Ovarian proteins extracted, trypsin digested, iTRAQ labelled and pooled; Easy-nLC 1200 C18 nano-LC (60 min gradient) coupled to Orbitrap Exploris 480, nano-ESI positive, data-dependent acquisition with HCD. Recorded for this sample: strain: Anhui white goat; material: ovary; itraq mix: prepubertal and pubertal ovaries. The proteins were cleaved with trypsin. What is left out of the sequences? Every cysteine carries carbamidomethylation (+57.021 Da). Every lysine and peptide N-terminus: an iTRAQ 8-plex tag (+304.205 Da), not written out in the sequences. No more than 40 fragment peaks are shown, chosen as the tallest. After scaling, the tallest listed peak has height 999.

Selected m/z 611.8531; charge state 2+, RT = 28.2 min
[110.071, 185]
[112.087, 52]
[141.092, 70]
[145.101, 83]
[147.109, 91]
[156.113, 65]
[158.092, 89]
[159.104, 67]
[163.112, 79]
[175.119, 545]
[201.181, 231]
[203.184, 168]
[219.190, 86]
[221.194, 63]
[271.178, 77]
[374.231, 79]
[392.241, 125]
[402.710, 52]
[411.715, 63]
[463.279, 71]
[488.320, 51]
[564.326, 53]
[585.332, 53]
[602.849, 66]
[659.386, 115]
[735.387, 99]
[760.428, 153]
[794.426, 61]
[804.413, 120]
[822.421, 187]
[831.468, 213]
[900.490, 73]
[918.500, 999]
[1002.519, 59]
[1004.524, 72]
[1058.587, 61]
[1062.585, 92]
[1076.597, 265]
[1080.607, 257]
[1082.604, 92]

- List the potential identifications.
  SATGNSILR
Estimated confidence: 0.99
Close rivals: none in contention

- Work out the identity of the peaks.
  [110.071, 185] [unassigned]
[112.087, 52] [R-NH3 immonium]
[141.092, 70] [unassigned]
[145.101, 83] [unassigned]
[147.109, 91] [unassigned]
[156.113, 65] [unassigned]
[158.092, 89] [y1-NH3]
[159.104, 67] [unassigned]
[163.112, 79] [unassigned]
[175.119, 545] [y1]
[201.181, 231] [unassigned]
[203.184, 168] [unassigned]
[219.190, 86] [unassigned]
[221.194, 63] [unassigned]
[271.178, 77] [y2-NH3]
[374.231, 79] [unassigned]
[392.241, 125] [b1]
[402.710, 52] [unassigned]
[411.715, 63] [unassigned]
[463.279, 71] [b2]
[488.320, 51] [y4]
[564.326, 53] [b3]
[585.332, 53] [y5-NH3]
[602.849, 66] [prec-H2O²⁺]
[659.386, 115] [y6]
[735.387, 99] [b5]
[760.428, 153] [y7]
[794.426, 61] [a6]
[804.413, 120] [b6-H2O]
[822.421, 187] [b6]
[831.468, 213] [y8]
[900.490, 73] [unassigned]
[918.500, 999] [b7-NH3]
[1002.519, 59] [unassigned]
[1004.524, 72] [unassigned]
[1058.587, 61] [unassigned]
[1062.585, 92] [unassigned]
[1076.597, 265] [unassigned]
[1080.607, 257] [unassigned]
[1082.604, 92] [unassigned]